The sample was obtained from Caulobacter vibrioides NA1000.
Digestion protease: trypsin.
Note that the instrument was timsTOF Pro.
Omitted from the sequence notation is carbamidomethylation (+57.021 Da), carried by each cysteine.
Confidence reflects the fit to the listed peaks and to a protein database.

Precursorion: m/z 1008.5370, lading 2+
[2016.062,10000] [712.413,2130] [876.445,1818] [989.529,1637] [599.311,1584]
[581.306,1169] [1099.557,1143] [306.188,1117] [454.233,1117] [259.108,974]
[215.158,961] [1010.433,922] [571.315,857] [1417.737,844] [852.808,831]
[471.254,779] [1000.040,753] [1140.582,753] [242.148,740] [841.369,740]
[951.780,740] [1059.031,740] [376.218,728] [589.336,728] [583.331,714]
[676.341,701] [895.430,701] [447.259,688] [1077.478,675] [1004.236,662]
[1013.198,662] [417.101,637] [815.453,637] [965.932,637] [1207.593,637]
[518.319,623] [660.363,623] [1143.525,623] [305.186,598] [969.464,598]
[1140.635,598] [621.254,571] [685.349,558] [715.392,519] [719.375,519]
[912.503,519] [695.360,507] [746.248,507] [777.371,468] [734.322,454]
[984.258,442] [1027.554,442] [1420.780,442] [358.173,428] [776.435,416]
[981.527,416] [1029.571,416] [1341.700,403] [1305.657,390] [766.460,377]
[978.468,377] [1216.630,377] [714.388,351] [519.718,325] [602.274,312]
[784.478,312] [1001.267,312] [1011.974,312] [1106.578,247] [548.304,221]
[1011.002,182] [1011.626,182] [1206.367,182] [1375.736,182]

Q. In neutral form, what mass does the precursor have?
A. 2015.059 Da = 2 × (m/z − 1.00728).

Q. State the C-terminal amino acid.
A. Lysine, symbol K.

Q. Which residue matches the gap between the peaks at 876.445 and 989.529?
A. Gap of 113.084 observed, consistent with residue mass 113.084 for leucine or isoleucine (L/I).

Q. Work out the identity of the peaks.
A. {"y3": 305.186, "y4": 376.218, "y5": 447.259, "y7": 589.336, "y8": 660.363, "y10": 876.445, "y11": 989.529, "y15": 1417.737, "b3": 358.173, "b4": 471.254, "b5": 599.311, "b6": 712.413, "b9": 1027.554, "b10": 1140.635, "y7-H2O": 571.315, "b4-NH3": 454.233, "b5-H2O": 581.306, "b6-NH3": 695.360, "prec-NH3²⁺": 1000.040, "prec": 2016.062}

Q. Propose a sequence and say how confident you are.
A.
1. QTQLQIVDTLN(deam)TAAAAAGTK - 90%

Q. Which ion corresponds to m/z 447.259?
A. Ion y5 is the peak at m/z 447.259: the last 5 residues (AAGTK), charge 1+.

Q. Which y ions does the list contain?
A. y3, y4, y5, y7, y8, y10, y11 and y15.